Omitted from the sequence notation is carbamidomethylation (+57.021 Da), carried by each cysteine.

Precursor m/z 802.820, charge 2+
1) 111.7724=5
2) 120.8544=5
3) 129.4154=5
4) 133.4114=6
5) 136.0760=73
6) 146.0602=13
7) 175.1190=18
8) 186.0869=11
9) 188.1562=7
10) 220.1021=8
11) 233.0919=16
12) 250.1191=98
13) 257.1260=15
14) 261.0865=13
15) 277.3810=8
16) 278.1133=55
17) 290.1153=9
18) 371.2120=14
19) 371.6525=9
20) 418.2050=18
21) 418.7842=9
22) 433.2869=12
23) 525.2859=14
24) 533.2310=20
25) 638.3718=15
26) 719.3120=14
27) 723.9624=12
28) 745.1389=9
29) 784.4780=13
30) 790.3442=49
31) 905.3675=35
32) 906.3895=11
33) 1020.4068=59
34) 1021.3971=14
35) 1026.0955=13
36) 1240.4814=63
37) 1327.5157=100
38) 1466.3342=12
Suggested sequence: NYSGYDDAWDQDR [confident, 99%]
Formula: C68H89N19O27 | Monoisotopic mass: 1603.6175 Da | Share of listed intensity explained: 70% | Cleavages seen: 9 of 12 | Source protein: DNA-directed RNA polymerases I and III subunit RPAC1 (POLR1C, O15160) | Protein's organism: Homo sapiens | Precursor neutral mass: 1603.625 Da
Ions assigned: 136.0760 immonium Y; 175.1190 y1; 250.1191 a2; 261.0865 b2-NH3; 278.1133 b2; 418.2050 y3; 533.2310 y4; 719.3120 y5; 790.3442 y6; 905.3675 y7; 1020.4068 y8; 1240.4814 y10; 1327.5157 y11

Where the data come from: Sample: Homo sapiens. The technique used to fragment the peptides was HCD.